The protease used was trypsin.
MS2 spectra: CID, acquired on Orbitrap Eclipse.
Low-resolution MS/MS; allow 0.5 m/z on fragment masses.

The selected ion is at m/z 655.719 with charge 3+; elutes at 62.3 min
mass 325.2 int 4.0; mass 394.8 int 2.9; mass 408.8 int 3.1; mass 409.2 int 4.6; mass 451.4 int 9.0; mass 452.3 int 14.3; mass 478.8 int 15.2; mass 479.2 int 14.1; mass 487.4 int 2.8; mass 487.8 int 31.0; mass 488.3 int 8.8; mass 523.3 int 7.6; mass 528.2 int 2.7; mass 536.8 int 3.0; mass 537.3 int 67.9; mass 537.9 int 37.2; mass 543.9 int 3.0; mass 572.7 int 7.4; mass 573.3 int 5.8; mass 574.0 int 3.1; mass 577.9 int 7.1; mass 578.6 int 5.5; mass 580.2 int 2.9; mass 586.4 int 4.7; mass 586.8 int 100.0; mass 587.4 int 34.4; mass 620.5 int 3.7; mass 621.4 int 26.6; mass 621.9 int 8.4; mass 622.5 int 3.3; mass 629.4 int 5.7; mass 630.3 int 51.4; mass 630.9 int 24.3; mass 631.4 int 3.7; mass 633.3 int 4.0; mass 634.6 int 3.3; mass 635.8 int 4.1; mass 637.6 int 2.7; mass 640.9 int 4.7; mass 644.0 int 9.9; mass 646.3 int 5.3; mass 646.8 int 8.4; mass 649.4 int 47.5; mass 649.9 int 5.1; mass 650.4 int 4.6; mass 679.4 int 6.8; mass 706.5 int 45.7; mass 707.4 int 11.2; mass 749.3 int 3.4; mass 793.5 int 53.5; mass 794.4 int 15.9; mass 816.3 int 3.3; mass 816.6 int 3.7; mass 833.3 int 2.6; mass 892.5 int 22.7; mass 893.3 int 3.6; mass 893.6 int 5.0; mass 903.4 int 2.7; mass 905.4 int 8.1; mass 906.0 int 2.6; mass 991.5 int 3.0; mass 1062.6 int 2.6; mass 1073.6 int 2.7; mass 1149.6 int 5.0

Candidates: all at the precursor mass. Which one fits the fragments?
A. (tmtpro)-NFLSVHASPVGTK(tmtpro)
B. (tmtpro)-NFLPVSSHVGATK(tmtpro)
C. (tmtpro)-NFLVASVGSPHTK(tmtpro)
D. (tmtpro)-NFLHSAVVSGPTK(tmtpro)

Selected: D, (tmtpro)-NFLHSAVVSGPTK(tmtpro).

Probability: 0.99
Interpreted peaks: 325.2 y3^2 | 408.8 b4^2 | 451.4 y1 | 452.3 b5^2 | 478.8 b6-H2O^2 | 487.8 b6^2 | 537.3 b7^2 | 586.8 b8^2 | 621.4 b9-H2O^2 | 630.3 b9^2 | 644.0 y10^2 | 649.4 y3 | 679.4 b3 | 706.5 y4 | 793.5 y5 | 794.4 y5 isotope | 892.5 y6 | 893.3 y6 isotope | 903.4 b5 | 991.5 y7 | 1062.6 y8 | 1073.6 b7 | 1149.6 y9